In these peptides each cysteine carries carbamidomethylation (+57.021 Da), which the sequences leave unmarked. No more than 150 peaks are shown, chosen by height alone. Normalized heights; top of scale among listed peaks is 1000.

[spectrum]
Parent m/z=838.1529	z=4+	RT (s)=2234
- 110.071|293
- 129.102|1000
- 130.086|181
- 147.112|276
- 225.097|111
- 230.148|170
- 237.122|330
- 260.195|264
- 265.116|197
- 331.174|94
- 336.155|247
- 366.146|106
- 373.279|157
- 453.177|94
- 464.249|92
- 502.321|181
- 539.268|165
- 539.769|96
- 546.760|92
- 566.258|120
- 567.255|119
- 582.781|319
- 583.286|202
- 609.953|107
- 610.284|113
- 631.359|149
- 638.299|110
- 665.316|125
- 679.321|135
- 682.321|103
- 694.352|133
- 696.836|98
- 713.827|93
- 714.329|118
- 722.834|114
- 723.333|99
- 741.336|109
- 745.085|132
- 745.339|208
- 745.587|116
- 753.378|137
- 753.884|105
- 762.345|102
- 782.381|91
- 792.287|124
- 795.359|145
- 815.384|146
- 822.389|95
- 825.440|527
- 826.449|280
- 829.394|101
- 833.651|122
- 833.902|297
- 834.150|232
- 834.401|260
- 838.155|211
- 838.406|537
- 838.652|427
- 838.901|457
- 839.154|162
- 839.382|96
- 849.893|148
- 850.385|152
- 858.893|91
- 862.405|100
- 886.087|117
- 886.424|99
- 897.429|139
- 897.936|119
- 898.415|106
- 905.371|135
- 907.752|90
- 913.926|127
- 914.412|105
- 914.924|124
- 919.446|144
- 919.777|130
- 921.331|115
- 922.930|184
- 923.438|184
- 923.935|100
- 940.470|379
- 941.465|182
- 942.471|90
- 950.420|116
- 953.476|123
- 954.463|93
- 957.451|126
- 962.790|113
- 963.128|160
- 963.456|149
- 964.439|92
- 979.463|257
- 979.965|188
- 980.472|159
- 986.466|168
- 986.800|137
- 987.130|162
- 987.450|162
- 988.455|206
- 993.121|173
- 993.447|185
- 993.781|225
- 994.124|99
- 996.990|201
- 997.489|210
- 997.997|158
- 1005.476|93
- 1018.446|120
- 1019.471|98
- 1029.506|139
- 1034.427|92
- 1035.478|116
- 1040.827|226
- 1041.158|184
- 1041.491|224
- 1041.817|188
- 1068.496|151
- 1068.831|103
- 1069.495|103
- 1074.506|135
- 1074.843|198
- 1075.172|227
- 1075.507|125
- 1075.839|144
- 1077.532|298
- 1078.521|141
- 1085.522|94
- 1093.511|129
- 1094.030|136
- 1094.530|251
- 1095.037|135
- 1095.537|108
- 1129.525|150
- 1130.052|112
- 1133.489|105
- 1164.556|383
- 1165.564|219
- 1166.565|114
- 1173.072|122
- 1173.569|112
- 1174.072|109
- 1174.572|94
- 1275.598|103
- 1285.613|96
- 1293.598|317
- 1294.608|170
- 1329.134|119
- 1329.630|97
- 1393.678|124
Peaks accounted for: 147.112 is y(1)+, 260.195 is y(2)+, 373.279 is y(3)+, 502.321 is y(4)+, 631.359 is y(5)+, 825.440 is y(7)+, 940.470 is y(8)+, 1077.532 is y(9)+, 539.268 is y(9)++, 1164.556 is y(10)+, 582.781 is y(10)++, 1293.598 is y(11)+, 696.836 is y(12)++, 753.378 is y(13)++, 953.476 is y(17)++, 996.990 is y(18)++, 1094.030 is y(20)++, 1173.072 is y(22)++, 782.381 is y(22)+++, 886.087 is y(25)+++, 962.790 is y(27)+++, 986.466 is y(28)+++, 1040.827 is y(29)+++, 1074.506 is y(30)+++, 230.148 is b(2)+, 464.249 is b(4)+, 694.352 is b(6)+, 1005.476 is b(9)+, 546.760 is b(10)++, 679.321 is b(13)++, 722.834 is b(14)++, 922.930 is b(18)++, 979.463 is b(19)++, 1093.511 is b(21)++, 993.121 is b(28)+++, 1068.496 is b(30)+++, 129.102 is y(1)-H2O+, 130.086 is y(1)-NH3+, 1275.598 is y(11)-H2O+, 638.299 is y(11)-H2O++, 1085.522 is y(20)-NH3++, 988.455 is b(9)-NH3+, 713.827 is b(14)-H2O++, 849.893 is b(17)-NH3++, 913.926 is b(18)-H2O++, 914.412 is b(18)-NH3++, 833.651 is p-H2O++++, 833.902 is p-NH3++++, 838.155 is p++++, 225.097 is int SH, 237.122 is int TY-CO, 265.116 is int TY, 336.155 is int TYA, 366.146 is int YAM, 110.071 is immonium H, 539.769 is y(9)++ M+1, 583.286 is y(10)++ M+1, 714.329 is b(14)-H2O++ M+1, 723.333 is b(14)++ M+1, 753.884 is y(13)++ M+1, 826.449 is y(7)+ M+1, 834.150 is p-NH3++++ M+1, 834.401 is p-NH3++++ M+2, 838.406 is p++++ M+1, 838.652 is p++++ M+2, 838.901 is p++++ M+3, 886.424 is y(25)+++ M+1, 923.438 is b(18)++ M+1, 923.935 is b(18)++ M+2, 941.465 is y(8)+ M+1, 942.471 is y(8)+ M+2, 963.128 is y(27)+++ M+1, 963.456 is y(27)+++ M+2, 979.965 is b(19)++ M+1, 980.472 is b(19)++ M+2, 986.800 is y(28)+++ M+1, 987.130 is y(28)+++ M+2, 993.447 is b(28)+++ M+1, 993.781 is b(28)+++ M+2, 994.124 is b(28)+++ M+3, 997.489 is y(18)++ M+1, 997.997 is y(18)++ M+2, 1041.158 is y(29)+++ M+1, 1041.491 is y(29)+++ M+2, 1041.817 is y(29)+++ M+3, 1068.831 is b(30)+++ M+1, 1074.843 is y(30)+++ M+1, 1075.172 is y(30)+++ M+2, 1075.507 is y(30)+++ M+3, 1094.530 is y(20)++ M+1, 1095.037 is y(20)++ M+2, 1095.537 is y(20)++ M+3, 1165.564 is y(10)+ M+1, 1166.565 is y(10)+ M+2, 1173.569 is y(22)++ M+1, 1174.072 is y(22)++ M+2, 1174.572 is y(22)++ M+3, 1294.608 is y(11)+ M+1
Possible sequences:
- KTYAMVSSHSAGHSLASELVESHDGHEEIIK (prob. 99%)
PTMs: none
Chemical formula: C143H225N41O50S
Calculated monoisotopic mass: 3348.6045 Da
Mass error: -6.6 ppm
Matched intensity: 75%
Species: Homo sapiens
Measured neutral mass: 3348.582 Da

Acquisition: Sample from Homo sapiens. Digestion was done with trypsin. Ion dissociation was performed by HCD.